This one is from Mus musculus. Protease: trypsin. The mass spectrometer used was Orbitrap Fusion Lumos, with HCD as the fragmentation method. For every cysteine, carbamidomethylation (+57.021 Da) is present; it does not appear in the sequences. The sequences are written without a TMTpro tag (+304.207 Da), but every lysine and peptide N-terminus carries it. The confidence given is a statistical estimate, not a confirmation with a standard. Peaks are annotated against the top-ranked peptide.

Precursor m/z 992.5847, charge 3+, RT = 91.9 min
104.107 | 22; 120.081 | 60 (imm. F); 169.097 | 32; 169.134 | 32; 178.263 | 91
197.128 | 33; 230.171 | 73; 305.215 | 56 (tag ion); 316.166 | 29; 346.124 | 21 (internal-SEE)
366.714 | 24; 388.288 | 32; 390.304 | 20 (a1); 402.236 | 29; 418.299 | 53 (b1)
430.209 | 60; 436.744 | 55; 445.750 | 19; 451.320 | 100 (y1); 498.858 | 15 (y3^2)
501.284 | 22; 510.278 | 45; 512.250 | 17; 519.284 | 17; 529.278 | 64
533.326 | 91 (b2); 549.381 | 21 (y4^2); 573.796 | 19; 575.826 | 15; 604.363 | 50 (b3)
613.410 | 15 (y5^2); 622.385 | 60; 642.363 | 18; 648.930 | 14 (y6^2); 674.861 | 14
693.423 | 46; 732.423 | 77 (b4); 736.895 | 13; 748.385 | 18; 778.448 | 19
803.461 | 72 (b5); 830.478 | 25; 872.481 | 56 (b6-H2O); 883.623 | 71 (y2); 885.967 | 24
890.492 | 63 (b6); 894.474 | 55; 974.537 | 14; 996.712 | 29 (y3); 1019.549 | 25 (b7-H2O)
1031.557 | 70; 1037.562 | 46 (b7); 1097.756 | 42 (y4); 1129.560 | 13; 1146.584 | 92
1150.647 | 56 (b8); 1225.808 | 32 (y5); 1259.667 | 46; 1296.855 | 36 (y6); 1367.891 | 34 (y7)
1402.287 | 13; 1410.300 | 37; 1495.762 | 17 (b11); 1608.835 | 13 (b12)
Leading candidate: LDAQASFLSEELAAQTIKK
How sure: 0.99
Modified residues: only the fixed ones | Monoisotopic mass: 2974.7161 Da | Precursor error: +5.4 ppm | Cleavages seen: 16 of 18 | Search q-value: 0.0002 | From protein: Inter-alpha-trypsin inhibitor heavy chain H1 (Itih1, Q61702) | Neutral mass: 2974.732 Da | Residues whose order the peaks leave open: S9-E11